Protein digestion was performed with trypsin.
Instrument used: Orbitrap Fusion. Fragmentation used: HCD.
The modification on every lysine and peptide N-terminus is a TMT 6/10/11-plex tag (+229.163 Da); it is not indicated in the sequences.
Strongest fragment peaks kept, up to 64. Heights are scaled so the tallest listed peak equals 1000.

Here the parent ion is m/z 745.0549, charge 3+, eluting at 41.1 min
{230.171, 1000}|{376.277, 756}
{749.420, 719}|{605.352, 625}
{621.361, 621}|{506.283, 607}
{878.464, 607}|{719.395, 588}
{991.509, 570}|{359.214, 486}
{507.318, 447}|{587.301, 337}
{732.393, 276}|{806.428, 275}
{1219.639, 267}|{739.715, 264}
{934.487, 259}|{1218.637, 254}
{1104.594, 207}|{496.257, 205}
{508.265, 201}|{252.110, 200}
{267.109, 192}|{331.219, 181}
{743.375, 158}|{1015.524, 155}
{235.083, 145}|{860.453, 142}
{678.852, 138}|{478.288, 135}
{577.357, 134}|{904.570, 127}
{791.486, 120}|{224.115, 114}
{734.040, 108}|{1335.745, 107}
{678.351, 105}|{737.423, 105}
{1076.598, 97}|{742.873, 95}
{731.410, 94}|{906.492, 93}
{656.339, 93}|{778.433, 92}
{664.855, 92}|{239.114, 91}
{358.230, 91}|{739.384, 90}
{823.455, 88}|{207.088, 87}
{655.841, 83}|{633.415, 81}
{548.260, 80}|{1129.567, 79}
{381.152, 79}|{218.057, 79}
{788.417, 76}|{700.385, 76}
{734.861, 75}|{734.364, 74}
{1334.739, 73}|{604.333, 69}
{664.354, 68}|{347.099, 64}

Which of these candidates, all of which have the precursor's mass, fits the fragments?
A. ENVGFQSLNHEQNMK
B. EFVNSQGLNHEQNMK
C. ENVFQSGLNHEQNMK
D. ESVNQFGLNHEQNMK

The peptide is EFVNSQGLNHEQNMK (B).

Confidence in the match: 99%
Matched peaks: {"int. NH-CO": 224.115, "intact tag": 230.171, "int. HE-CO": 239.114, "int. NH": 252.110, "int. HE": 267.109, "a1": 331.219, "b1": 359.214, "y1": 376.277, "int. NHE": 381.152, "a2": 478.288, "b2": 506.283, "y2": 507.318, "y6²⁺": 508.265, "a3": 577.357, "y3-NH3": 604.333, "b3": 605.352, "y3": 621.361, "b10²⁺": 678.351, "b10²⁺ iso1": 678.852, "b4": 719.395, "y4-H2O": 731.410, "y4-NH3": 732.393, "b11-NH3²⁺": 734.364, "b11-NH3²⁺ iso1": 734.861, "p-NH3³⁺": 739.384, "b11²⁺": 742.873, "b11²⁺ iso1": 743.375, "y4": 749.420, "a5": 778.433, "b5-H2O": 788.417, "b5": 806.428, "y5-H2O": 860.453, "y5": 878.464, "a6": 906.492, "b6": 934.487, "b7": 991.509, "y6": 1015.524, "a8": 1076.598, "b8": 1104.594, "y7": 1129.567, "b9": 1218.637, "b9 iso1": 1219.639}